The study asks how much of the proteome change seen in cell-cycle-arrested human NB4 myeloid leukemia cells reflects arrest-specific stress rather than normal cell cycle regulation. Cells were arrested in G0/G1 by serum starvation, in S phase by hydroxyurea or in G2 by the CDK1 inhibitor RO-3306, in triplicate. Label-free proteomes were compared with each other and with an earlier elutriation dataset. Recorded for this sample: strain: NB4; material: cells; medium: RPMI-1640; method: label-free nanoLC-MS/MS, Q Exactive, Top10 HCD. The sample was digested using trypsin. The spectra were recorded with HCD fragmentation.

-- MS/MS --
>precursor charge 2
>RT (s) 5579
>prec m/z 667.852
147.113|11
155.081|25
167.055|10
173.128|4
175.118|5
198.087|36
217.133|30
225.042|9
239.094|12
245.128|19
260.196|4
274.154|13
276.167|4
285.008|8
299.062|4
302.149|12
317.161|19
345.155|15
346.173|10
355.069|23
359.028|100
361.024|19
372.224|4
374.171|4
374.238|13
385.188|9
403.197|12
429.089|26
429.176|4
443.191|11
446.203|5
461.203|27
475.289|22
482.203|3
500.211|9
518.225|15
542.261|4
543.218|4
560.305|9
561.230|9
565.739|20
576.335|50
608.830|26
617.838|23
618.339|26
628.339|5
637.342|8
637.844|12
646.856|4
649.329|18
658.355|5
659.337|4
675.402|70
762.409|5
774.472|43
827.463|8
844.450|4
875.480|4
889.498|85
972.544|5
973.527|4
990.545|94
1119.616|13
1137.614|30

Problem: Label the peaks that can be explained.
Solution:
| m/z | ion |
|---|---|
| 147.113 | y1 +K |
| 260.196 | y2 +L |
| 374.238 | y3 +N |
| 475.289 | y4 +T |
| 576.335 | y5 +T |
| 675.402 | y6 +V |
| 774.472 | y7 +V |
| 889.498 | y8 +D |
| 990.545 | y9 +T |
| 1137.614 | y10 +F |
| 617.838 | y11²⁺ +P |
| 198.087 | b2 +(carb)-GP |
| 345.155 | b3 +F |
| 446.203 | b4 +T |
| 561.230 | b5 +D |
| 973.527 | y9-NH3 |
| 560.305 | y10-H2O²⁺ |
| 608.830 | y11-H2O²⁺ |
| 543.218 | b5-H2O |
| 317.161 | a3 |
| 659.337 | precursor-NH3²⁺ |
| 217.133 | internal-PF-CO |
| 245.128 | internal-PF |
| 346.173 | internal-PFT |
| 461.203 | internal-PFTD |
| 618.339 | y11²⁺+i |

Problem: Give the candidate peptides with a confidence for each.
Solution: (carb)-GPFTDVVTTNLK, probability 99%

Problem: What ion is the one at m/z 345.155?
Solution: m/z 345.155 is b3: the first 3 residues (GPF), charge 1+.

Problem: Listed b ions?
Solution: b2, b3, b4 and b5.

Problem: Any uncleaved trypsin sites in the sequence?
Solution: No site was missed.